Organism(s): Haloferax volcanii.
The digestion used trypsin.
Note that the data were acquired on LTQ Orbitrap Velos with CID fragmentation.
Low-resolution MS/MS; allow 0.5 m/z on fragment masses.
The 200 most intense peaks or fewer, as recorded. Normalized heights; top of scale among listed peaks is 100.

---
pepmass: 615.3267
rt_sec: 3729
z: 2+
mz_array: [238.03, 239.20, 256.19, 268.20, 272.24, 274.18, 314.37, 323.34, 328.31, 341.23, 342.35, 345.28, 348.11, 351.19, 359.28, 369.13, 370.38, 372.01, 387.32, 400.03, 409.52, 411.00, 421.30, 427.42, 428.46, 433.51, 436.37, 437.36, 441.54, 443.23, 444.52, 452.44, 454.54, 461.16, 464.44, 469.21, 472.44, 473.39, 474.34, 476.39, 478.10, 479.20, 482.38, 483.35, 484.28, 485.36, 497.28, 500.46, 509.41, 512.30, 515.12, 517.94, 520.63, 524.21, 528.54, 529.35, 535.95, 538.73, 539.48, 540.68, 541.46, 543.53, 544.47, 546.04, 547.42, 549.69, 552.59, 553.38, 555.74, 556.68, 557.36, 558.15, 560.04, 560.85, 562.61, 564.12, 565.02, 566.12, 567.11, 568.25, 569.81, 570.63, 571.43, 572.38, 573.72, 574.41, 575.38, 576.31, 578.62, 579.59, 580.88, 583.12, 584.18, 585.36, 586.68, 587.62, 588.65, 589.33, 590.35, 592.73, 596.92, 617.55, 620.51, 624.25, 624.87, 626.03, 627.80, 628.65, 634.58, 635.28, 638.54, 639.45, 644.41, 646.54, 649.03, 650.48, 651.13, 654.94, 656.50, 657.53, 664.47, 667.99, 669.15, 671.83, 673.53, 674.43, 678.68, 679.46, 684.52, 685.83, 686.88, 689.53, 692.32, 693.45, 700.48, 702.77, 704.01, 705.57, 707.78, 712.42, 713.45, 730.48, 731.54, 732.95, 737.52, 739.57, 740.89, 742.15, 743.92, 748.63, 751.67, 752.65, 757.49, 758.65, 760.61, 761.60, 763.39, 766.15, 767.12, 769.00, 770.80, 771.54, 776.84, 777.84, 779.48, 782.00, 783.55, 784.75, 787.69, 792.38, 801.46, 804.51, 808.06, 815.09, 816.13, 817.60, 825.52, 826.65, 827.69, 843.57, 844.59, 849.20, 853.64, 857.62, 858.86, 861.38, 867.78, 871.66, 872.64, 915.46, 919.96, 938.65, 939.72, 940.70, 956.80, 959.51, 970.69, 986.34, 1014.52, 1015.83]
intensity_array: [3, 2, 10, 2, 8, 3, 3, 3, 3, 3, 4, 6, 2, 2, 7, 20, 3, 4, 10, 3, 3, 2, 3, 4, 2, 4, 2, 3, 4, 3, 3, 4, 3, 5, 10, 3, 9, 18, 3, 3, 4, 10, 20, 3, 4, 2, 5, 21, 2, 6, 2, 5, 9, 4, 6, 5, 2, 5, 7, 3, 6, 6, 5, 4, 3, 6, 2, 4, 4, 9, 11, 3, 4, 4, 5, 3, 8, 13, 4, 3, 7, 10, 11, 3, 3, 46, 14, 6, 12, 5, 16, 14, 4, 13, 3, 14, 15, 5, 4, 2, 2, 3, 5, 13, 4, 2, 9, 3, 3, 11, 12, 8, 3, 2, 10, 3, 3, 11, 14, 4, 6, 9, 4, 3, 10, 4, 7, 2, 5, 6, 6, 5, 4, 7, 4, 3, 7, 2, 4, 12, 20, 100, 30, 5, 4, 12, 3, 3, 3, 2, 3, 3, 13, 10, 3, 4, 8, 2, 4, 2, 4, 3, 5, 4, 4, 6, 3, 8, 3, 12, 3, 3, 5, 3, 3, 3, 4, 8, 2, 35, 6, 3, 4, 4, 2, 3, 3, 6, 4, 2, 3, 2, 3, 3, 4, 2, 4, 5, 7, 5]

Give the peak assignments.
272.24 (y2); 473.39 (y4); 574.41 (y5); 673.53 (y6); 730.48 (y7); 843.57 (y8); 274.18 (b3); 387.32 (b4); 500.46 (b5); 557.36 (b6); 656.50 (b7); 757.49 (b8); 713.45 (y7-NH3); 256.19 (b3-H2O); 482.38 (b5-H2O); 638.54 (b7-H2O); 739.57 (b8-H2O); 472.44 (a5); 474.34 (y4 M+1); 483.35 (b5-H2O M+1); 575.38 (y5 M+1); 657.53 (b7 M+1); 674.43 (y6 M+1); 731.54 (y7 M+1); 844.59 (y8 M+1)

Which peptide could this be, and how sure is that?
  DGTILGVTNSPR, 99%